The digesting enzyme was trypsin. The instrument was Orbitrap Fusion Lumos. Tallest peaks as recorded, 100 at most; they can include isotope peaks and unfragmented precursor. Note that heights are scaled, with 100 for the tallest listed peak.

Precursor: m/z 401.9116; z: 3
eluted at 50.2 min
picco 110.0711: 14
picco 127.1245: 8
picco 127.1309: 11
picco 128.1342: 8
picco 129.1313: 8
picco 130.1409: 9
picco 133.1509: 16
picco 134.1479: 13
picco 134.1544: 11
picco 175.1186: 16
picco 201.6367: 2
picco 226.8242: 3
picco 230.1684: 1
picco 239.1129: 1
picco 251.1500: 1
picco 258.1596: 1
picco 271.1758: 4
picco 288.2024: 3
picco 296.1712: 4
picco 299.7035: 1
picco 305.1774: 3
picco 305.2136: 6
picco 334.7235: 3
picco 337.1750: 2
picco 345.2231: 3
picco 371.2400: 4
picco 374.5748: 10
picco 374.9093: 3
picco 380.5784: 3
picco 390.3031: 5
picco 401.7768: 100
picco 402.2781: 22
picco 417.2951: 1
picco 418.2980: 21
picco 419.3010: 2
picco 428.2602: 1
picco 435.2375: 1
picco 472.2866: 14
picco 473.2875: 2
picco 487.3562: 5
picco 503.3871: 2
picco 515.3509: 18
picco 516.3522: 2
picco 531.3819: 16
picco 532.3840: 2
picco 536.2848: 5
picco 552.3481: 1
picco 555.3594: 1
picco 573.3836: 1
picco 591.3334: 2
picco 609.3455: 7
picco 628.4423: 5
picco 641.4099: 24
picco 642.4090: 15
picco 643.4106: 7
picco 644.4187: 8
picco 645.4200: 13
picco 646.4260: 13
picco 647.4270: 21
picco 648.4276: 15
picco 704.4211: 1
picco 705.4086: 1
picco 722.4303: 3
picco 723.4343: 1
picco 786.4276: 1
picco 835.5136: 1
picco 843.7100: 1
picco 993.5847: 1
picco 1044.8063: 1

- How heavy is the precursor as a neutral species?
  The expression (m/z − 1.00728) × 3 evaluates to 1202.713 Da.

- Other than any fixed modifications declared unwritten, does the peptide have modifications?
  Yes. The peptide carries the following: a TMTpro tag on the N-terminus and oxidation on M5.

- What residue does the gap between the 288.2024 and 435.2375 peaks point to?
  The gap amounts to 147.0351; the matching residue is methionine (M) with oxidation at residue mass 147.0354.

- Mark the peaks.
  - y(1), 175.1186
- y(2), 288.2024
- y(3), 435.2375
- y(4), 536.2848
- y(5)²⁺, 337.1750
- y(6), 786.4276
- b(1), 418.2980
- b(2), 531.3819
- b(3)²⁺, 334.7235
- y(2)-NH3, 271.1758
- y(3)-CH4SO, 371.2400
- y(4)-CH4SO, 472.2866
- y(5)-CH4SO, 609.3455
- y(5)-CH4SO²⁺, 305.1774
- y(6)-CH4SO, 722.4303
- a(1), 390.3031
- a(2), 503.3871
- prec-CH4SO³⁺, 380.5784
- imm. H, 110.0711
- cleaved tag, 305.2136
- reporter ion, 127.1245
- reporter ion, 127.1309
- reporter ion, 128.1342
- reporter ion, 129.1313
- reporter ion, 130.1409
- reporter ion, 133.1509
- reporter ion, 134.1479
- reporter ion, 134.1544
- b(1)+i, 419.3010
- y(4)-CH4SO+i, 473.2875
- b(2)+i, 532.3840
- y(6)-CH4SO+i, 723.4343

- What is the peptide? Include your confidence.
  [+304.2071]-LLHTM[+15.9949]LR
Assignment confidence: 0.99

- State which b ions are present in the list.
  b1, b2 and b3.

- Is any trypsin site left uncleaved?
  There are none.

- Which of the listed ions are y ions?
  y1, y2, y3, y4, y5 and y6.